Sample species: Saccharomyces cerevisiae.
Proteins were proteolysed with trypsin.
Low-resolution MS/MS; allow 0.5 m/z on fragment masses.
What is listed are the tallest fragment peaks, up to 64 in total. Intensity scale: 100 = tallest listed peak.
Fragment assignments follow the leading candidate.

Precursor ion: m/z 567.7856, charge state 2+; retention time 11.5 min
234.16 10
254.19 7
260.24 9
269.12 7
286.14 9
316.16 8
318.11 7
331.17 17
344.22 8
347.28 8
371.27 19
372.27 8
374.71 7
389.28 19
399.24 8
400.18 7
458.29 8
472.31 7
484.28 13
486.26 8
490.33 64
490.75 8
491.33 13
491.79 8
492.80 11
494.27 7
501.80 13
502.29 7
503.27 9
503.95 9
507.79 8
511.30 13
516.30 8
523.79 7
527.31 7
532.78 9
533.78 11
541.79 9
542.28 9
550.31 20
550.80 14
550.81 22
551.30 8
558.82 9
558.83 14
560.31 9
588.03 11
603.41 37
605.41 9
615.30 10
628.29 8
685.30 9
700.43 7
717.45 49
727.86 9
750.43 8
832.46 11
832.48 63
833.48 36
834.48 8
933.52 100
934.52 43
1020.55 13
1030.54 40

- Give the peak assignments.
  260.24: y2
389.28: y3
490.33: y4
603.41: y5
717.45: y6
832.48: y7
933.52: y8
1020.55: y9
371.27: y3-H2O
472.31: y4-H2O
700.43: y6-NH3
286.14: b3-NH3
628.29: b6-NH3
558.83: p-H2O^2
833.48: y7 iso1
934.52: y8 iso1

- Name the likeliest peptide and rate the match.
  NSTDNLTELK
Conf.: very strong, 99%
Could also be: none

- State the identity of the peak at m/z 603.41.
  m/z 603.41 is labelled y5, which refers to the last 5 residues (LTELK), charge 1+.

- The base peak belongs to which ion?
  That's y8 at m/z 933.52, in other words the last 8 residues (TDNLTELK), charge 1+.

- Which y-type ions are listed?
  y2, y3, y4, y5, y6, y7, y8 and y9.

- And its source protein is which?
  Killer toxin-resistance protein 5 (KRE5, P22023), residues 519 to 528.